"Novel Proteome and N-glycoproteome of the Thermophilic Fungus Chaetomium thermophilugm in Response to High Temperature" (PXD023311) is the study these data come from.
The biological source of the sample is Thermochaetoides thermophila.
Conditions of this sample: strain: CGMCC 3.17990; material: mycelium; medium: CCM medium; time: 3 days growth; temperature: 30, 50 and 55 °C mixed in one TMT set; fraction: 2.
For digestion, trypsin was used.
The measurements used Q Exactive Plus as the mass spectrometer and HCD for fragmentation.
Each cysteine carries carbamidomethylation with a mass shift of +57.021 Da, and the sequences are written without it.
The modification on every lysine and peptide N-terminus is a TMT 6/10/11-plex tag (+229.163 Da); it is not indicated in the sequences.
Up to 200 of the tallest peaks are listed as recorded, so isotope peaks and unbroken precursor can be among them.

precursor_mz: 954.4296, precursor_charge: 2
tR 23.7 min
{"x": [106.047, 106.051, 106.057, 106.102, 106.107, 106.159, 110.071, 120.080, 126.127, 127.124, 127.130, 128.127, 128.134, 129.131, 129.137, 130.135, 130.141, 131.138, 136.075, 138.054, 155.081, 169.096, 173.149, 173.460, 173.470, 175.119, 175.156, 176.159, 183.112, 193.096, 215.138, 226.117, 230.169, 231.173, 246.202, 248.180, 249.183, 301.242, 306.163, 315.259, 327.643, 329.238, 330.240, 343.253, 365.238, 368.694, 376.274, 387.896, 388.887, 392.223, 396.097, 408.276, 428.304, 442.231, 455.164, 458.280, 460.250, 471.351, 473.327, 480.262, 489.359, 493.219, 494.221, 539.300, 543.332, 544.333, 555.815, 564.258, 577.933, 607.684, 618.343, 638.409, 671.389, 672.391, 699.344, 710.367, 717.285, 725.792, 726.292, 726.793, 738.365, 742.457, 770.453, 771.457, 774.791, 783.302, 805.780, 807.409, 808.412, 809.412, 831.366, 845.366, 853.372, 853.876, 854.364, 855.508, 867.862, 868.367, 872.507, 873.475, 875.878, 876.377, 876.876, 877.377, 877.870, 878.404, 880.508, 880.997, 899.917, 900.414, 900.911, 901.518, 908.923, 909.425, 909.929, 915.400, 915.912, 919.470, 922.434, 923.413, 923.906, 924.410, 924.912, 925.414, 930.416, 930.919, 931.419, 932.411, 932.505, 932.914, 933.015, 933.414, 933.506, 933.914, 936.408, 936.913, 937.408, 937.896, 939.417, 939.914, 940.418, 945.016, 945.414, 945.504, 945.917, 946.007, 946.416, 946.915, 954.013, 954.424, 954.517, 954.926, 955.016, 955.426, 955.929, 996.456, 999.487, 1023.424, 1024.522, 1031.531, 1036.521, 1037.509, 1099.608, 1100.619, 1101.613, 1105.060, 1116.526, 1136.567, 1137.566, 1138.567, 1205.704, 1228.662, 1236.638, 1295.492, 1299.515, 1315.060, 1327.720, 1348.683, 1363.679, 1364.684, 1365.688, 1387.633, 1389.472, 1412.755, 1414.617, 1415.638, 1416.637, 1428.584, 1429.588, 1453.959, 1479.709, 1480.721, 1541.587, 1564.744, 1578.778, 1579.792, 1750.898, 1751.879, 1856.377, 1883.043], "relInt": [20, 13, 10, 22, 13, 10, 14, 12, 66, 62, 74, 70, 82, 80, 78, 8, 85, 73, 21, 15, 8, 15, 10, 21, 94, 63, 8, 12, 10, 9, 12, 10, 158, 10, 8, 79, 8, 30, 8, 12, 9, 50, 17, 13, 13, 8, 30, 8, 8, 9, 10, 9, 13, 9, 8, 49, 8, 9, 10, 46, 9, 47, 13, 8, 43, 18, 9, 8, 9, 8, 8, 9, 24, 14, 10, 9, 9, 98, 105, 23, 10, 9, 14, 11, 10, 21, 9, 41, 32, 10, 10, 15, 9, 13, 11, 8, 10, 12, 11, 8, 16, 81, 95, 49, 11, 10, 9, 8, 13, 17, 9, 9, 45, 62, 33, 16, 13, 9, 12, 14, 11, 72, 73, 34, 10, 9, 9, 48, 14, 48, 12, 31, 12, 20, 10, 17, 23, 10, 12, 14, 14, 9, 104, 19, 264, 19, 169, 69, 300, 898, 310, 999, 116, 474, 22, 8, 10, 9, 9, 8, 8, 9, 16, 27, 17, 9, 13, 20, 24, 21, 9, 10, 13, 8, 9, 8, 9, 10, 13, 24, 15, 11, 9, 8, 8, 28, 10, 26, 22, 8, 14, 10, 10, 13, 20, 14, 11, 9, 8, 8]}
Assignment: unknown
Precursor neutral mass: 1906.845 Da